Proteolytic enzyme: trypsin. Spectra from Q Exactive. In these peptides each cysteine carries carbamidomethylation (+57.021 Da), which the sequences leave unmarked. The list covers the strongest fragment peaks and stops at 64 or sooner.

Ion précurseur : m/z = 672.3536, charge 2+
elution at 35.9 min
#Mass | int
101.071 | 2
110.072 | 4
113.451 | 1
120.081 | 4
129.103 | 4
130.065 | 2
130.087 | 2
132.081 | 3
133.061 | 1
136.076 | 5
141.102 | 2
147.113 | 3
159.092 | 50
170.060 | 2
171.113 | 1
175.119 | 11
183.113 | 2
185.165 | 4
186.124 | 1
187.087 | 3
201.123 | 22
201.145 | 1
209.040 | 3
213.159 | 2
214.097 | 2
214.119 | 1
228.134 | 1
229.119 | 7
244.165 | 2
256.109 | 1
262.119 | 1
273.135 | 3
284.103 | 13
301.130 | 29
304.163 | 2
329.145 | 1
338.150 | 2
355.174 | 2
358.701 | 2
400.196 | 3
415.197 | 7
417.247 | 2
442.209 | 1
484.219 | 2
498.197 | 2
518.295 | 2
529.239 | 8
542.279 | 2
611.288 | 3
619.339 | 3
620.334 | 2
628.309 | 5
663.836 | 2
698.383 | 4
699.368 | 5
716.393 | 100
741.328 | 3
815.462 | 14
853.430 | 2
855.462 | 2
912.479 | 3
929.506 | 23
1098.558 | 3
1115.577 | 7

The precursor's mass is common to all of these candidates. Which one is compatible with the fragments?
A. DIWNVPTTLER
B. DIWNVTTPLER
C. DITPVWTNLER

Option A: DIWNVPTTLER. Tally of matched b and y ions: 14 for A, 12 for B and 5 for C.

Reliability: 0.99
Ion assignments:
175.119 → y_1
304.163 → y_2
417.247 → y_3
518.295 → y_4
619.339 → y_5
716.393 → y_6
358.701 → y_6^2
815.462 → y_7
929.506 → y_8
1115.577 → y_9
229.119 → b_2
415.197 → b_3
529.239 → b_4
628.309 → b_5
698.383 → y_6-H2O
699.368 → y_6-NH3
912.479 → y_8-NH3
1098.558 → y_9-NH3
611.288 → b_5-NH3
201.123 → a_2
663.836 → parent-NH3^2
186.124 → int. NV-CO
214.119 → int. NV
273.135 → int. WN-CO
301.130 → int. WN
400.196 → int. WNV
542.279 → int. PTTLE
159.092 → Imm-W